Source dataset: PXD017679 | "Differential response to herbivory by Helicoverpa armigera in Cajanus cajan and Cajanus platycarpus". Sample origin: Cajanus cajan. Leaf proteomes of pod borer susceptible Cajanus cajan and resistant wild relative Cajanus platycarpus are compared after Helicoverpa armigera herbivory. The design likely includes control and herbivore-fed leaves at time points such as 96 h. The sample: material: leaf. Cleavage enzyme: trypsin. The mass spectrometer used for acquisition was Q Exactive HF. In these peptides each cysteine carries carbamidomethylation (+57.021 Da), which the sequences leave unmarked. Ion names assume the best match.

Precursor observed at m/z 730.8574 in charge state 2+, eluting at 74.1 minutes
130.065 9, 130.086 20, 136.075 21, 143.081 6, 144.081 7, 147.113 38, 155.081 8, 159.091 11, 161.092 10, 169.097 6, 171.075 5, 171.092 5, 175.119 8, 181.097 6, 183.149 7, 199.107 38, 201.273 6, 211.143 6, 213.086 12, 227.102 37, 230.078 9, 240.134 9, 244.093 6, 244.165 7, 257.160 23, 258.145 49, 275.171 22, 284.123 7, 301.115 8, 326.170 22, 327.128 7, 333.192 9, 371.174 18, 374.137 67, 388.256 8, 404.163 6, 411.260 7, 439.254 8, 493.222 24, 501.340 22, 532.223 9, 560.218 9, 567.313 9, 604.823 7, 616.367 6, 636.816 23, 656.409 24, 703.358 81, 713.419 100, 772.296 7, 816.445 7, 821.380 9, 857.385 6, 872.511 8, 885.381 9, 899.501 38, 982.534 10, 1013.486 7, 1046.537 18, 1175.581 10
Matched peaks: y1 (147.113); y2 (275.171); y3 (388.256); y4 (501.340); y5 (616.367); y6 (713.419); y7 (899.501); y8 (1046.537); y9 (1175.581); y10^2 (636.816); y1-NH3 (130.086); y2-H2O (257.160); y8-CH4SO (982.534); y10-CH4SO^2 (604.823); b2-H2O (171.075); a2 (161.092); a3 (258.145); internal PDL (326.170); internal PEM(+15.99) (374.137); internal PDLI (439.254); internal PEM(+15.99)W (560.218); internal PDLIQ (567.313); internal PEM(+15.99)WPD (772.296); imm(W) (159.091)
Ranked matches:
  STPEM(+15.99)WPDLIQK (99%)
Elemental formula: C65H101N15O21S
Monoisotopic mass: 1459.7017 Da
Error: -1.0 ppm
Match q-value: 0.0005
Observed mass: 1459.700 Da
Stretches of unproven order: S1-T2